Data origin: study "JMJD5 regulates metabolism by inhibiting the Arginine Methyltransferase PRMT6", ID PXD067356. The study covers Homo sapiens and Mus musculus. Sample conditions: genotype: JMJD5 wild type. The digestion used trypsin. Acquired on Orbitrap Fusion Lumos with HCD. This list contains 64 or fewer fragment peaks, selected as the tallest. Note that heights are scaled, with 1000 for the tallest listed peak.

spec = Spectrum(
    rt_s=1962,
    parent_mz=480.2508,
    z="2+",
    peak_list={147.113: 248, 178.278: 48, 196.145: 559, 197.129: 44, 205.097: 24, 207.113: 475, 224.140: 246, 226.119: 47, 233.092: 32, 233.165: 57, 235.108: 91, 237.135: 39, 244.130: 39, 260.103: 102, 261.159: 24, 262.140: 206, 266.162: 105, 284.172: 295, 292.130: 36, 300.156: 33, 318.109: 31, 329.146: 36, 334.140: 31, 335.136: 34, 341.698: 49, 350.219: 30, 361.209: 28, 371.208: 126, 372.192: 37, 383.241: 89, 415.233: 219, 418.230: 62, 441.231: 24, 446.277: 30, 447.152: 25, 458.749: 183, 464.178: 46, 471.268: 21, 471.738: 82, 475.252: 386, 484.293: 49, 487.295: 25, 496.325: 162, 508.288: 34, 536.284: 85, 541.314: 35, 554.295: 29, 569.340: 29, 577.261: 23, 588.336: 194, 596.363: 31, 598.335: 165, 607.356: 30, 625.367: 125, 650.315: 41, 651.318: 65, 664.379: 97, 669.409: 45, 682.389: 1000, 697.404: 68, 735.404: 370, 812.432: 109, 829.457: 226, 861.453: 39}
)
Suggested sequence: FLDVNSHK
Estimated probability: 95%
Modifications: none; Calculated mass: 958.4872 Da; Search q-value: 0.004; Observed mass: 958.487 Da; Stretches of unproven order: D3-V4
Annotated peaks: 147.113: y1+, 284.172: y2+, 371.208: y3+, 812.432: y7+, 261.159: b2+, 475.252: b4+, 266.162: y2-H2O+, 233.165: a2+, 471.738: precursor-NH3++